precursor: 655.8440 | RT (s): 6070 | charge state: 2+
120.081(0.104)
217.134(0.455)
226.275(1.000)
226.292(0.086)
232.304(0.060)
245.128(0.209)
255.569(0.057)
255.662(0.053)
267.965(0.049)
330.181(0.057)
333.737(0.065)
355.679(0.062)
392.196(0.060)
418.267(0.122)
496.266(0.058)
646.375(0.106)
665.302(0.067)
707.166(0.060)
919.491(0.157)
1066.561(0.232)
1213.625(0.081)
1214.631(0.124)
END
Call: PFFC[Carbamidomethyl]LLDTGLK
Confidence: confident, 99%
Elemental formula: C62H95N13O16S
Intensity explained: 46%
Bond coverage: 5 of 10
Source protein: Large ribosomal subunit protein uL18 C-terminal eukaryotes domain-containing protein (CHLRE_14g621450v5, A8HP55)
Protein positions: 141-151
Protein's organism: Chlamydomonas reinhardtii
Observed mass: 1309.673 Da
Residues the ladder does not order: C4-L5, L6-D7, T8-K11
Annotation: 217.134 -> a(2), 1066.561 -> y(9), 245.128 -> b(2), 919.491 -> y(8), 418.267 -> y(4), 646.375 -> y(6), 120.081 -> imm(F), 1213.625 -> y(10), 392.196 -> b(3)

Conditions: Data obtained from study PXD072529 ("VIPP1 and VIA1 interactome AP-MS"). Species listed for the study: Synechocystis sp. PCC 6803 and Chlamydomonas reinhardtii. Sample details: extract: co-immunoprecipitation eluate, in-gel trypsin digest. The digestion used trypsin. Fragmentation: HCD.